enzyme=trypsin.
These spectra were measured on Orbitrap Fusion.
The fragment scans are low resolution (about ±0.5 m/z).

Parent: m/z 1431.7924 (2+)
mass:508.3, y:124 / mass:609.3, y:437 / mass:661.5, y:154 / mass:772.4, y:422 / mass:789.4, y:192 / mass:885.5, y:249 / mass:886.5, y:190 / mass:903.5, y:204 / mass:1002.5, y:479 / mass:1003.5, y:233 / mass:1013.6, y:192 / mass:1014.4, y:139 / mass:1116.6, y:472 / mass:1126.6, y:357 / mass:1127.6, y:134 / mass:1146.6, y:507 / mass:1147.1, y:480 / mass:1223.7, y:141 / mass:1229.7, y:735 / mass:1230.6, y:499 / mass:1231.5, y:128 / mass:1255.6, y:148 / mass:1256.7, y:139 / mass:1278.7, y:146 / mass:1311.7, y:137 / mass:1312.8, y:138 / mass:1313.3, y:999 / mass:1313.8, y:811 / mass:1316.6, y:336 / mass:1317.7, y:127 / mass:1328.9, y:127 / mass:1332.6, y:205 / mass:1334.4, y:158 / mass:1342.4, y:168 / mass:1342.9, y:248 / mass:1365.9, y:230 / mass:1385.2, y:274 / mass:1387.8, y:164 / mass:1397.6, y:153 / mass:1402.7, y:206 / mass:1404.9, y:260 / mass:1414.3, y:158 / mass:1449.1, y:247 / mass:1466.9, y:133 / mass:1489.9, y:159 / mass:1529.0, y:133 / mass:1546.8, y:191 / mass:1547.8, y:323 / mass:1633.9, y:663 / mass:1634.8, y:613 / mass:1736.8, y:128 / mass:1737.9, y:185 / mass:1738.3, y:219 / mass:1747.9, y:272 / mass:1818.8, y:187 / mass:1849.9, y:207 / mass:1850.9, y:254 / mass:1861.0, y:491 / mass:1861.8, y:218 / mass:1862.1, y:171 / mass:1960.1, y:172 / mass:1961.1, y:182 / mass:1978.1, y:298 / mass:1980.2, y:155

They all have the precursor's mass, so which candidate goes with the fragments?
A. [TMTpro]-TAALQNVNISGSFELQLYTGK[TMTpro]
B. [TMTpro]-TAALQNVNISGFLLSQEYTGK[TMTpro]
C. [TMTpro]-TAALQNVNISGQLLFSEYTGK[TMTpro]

The answer is A, [TMTpro]-TAALQNVNISGSFELQLYTGK[TMTpro].

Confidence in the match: 0.99
Annotation:
508.3,y2
609.3,y3
661.5,b4
772.4,y4
789.4,b5
885.5,y5 or b6-H2O
903.5,b6
1002.5,b7
1003.5,b7 13C
1013.6,y6
1014.4,y6 13C
1116.6,b8
1126.6,y7
1127.6,y7 13C
1229.7,b9
1230.6,b9 13C
1255.6,y8
1256.7,y8 13C
1316.6,b10
1317.7,b10 13C
1402.7,y9
1489.9,y10
1546.8,y11
1633.9,y12
1634.8,y12 13C
1736.8,b14
1849.9,b15
1850.9,b15 13C
1861.0,y14
1960.1,y15
1961.1,y15 13C
1978.1,b16